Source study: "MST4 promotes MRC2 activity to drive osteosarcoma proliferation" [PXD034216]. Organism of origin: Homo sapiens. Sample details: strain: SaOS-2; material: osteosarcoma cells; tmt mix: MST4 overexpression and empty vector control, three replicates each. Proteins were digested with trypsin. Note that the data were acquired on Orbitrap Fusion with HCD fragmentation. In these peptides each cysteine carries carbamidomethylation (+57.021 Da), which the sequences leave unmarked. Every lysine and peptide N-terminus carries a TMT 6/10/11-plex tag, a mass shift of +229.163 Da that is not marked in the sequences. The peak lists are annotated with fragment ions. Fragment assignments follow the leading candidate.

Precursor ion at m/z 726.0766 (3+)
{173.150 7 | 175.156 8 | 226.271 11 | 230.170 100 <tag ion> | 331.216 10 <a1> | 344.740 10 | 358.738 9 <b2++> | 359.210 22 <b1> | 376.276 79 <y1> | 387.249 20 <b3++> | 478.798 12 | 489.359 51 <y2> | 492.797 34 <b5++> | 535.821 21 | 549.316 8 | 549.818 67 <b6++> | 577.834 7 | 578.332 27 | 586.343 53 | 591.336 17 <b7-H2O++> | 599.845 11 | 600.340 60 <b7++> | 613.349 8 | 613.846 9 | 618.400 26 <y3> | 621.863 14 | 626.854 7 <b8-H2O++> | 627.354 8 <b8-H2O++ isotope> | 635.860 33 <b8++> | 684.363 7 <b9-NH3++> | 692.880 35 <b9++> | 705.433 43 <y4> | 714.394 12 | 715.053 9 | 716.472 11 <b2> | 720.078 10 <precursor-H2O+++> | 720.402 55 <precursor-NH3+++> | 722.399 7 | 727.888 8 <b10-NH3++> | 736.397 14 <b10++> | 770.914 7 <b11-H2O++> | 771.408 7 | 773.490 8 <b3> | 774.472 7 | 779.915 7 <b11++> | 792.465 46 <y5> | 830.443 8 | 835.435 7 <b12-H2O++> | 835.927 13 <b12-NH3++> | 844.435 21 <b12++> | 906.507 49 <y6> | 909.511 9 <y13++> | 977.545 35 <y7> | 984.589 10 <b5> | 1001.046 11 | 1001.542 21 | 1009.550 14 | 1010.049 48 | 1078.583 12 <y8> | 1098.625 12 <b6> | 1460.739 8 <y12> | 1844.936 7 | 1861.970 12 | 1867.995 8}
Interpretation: EKGPNNTANSSEIK
Confidence: 0.99
Also possible: -
Modifications: only the fixed ones
Formula: C84[13C]12H161N22[15N]3O31
Precursor mass error: -1.1 ppm
Explained intensity: 72%
Cleavages seen: 12 of 13
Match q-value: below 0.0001
Protein: Zinc finger protein 800 (ZNF800, Q2TB10)
Residues: 394-407
Neutral mass: 2175.208 Da
Residues the ladder does not order: P4-N5